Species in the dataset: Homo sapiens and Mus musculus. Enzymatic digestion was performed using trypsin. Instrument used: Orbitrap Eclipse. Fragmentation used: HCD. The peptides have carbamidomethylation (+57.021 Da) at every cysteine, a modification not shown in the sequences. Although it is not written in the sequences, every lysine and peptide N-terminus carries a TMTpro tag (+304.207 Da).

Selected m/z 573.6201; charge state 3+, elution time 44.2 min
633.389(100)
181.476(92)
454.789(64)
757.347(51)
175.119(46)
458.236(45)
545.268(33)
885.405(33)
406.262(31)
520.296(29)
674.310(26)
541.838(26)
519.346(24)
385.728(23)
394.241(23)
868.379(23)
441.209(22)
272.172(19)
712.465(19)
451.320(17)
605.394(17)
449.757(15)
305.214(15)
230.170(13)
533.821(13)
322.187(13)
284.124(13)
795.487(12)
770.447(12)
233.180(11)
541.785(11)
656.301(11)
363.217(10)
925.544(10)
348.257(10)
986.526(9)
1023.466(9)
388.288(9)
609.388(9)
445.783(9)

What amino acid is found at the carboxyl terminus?
Arginine (R).

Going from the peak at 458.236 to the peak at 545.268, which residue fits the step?
The gap is 87.032, which matches serine (S), residue mass 87.032.

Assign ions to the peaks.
{"y1": 175.119, "y4": 458.236, "y5": 545.268, "y6": 674.310, "b1": 406.262, "b2": 519.346, "b3": 633.389, "b4": 770.447, "b4 2+": 385.728, "b5 2+": 449.757, "y4-NH3": 441.209, "y6-H2O": 656.301, "y7-CH4SO": 757.347, "y8-CH4SO": 885.405, "a3": 605.394, "PGE internal": 284.124, "whole tag": 305.214}

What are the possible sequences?
TINHQM[Oxidation]ESPGER
Probability correct: 99%